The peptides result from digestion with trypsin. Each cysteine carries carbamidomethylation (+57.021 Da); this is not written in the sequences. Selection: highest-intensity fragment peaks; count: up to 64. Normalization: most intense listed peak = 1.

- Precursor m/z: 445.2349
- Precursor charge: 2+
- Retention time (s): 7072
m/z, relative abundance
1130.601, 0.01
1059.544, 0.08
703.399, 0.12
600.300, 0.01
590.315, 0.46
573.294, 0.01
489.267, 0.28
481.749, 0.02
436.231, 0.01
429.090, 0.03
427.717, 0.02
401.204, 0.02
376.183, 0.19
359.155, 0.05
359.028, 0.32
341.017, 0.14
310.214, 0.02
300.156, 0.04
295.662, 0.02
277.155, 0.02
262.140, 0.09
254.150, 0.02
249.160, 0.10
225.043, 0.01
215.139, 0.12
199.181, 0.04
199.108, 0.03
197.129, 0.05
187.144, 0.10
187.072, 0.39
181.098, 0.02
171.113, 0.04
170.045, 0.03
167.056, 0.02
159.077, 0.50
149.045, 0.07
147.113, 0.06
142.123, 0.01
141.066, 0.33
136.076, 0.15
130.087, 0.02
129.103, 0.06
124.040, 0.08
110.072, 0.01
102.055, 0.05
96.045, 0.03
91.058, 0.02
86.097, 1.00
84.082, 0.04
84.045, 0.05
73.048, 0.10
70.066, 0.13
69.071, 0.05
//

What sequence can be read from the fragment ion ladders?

Precursor m/z 445.2349 at 2+ works out to 888.455 Da neutral mass.

The y series is read from the C-terminus and starts from water plus a proton (19.018):
y1 147.113: +128.095 = K
y2 262.140: +115.027 = D
y3 376.183: +114.043 = N
y4 489.267: +113.084 = L/I
y5 590.315: +101.048 = T
y6 703.399: +113.084 = L/I
The gap from the last y ion to the whole peptide (MH+) is 186.06, which corresponds to tentatively W, or A + D, or E + G, order unknown

b series from the N-terminal end, starting value H+ (1.007):
b? 187.072: +186.065 = tentatively W, or A + D, or E + G, order unknown
b? 300.156: +113.084 = L/I
b? 401.204: +101.048 = T

These singly charged ions give only part of the sequence: [186.065 Da]LTLNDK. L stands for leucine or isoleucine, which have the same mass.

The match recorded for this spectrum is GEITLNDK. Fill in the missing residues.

186.065: GE, 186.064 by calculation
Its calculated mass is 888.455 Da, and the precursor gives 888.455.

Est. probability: 99%
Fragment matches: 86.097 -> Imm-L/I, 159.077 -> a2+, 590.315 -> y5+, 187.072 -> b2+, 489.267 -> y4+, 376.183 -> y3+, 703.399 -> y6+, 215.139 -> int(IT), 187.144 -> int(IT-CO), 262.140 -> y2+, 129.103 -> y1-H2O+, 147.113 -> y1+, 359.155 -> y3-NH3+, 197.129 -> int(IT-H2O), 102.055 -> Imm-E, 84.045 -> Imm-E-H2O, 300.156 -> b3+, 84.082 -> Imm-K-NH3, 130.087 -> y1-NH3+, 295.662 -> y5++, 401.204 -> b4+, 573.294 -> y5-NH3+, 436.231 -> precursor-H2O++